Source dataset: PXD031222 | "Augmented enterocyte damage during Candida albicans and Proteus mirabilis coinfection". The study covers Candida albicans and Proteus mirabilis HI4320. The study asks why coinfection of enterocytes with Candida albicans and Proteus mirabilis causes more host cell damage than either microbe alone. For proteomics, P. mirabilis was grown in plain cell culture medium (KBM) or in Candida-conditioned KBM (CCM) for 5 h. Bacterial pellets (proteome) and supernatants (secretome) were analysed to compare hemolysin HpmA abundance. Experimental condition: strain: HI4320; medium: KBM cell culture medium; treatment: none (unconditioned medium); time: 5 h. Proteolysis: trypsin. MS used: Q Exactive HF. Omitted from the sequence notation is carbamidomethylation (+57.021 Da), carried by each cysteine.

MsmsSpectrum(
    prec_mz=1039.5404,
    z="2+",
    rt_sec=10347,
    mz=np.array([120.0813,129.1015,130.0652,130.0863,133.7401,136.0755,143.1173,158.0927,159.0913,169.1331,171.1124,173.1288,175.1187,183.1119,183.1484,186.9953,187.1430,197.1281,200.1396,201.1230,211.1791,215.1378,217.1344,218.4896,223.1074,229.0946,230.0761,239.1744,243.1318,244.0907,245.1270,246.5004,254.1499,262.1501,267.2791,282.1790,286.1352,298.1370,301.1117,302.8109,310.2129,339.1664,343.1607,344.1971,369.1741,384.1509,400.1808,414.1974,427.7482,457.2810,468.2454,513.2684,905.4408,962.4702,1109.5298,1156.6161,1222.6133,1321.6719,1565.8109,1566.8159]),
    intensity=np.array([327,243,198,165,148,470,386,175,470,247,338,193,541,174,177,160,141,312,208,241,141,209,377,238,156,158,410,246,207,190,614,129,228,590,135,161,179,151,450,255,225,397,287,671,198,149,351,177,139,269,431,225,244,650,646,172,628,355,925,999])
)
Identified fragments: 120.0813 is immonium F, 143.1173 is a2, 158.0927 is y1-NH3, 171.1124 is b2, 175.1187 is y1, 245.1270 is y2-NH3, 262.1501 is y2, 286.1352 is b3, 301.1117 is AN[Deamidated]N internal, 343.1607 is N[Deamidated]NL internal, 344.1971 is PFV internal, 400.1808 is b4, 414.1974 is AN[Deamidated]NL internal, 457.2810 is LPFV internal, 513.2684 is b5, 905.4408 is y8, 962.4702 is y9, 1109.5298 is y10, 1156.6161 is b11-NH3, 1222.6133 is y11, 1321.6719 is y12, 1565.8109 is y14, 1566.8159 is y14 13C
Candidate: VAN[Deamidated]NLPFVLFGGMNVLESR (0.75); alternatively VANN[Deamidated]LPFVLFGGMNVLESR (0.25)
Too few site-determining ions to place the modification firmly.
From protein: 2-dehydro-3-deoxyphosphooctonate aldolase (kdsA, B4EVS0)
Location: 13-31
Organism: Proteus mirabilis
Measured neutral mass: 2077.066 Da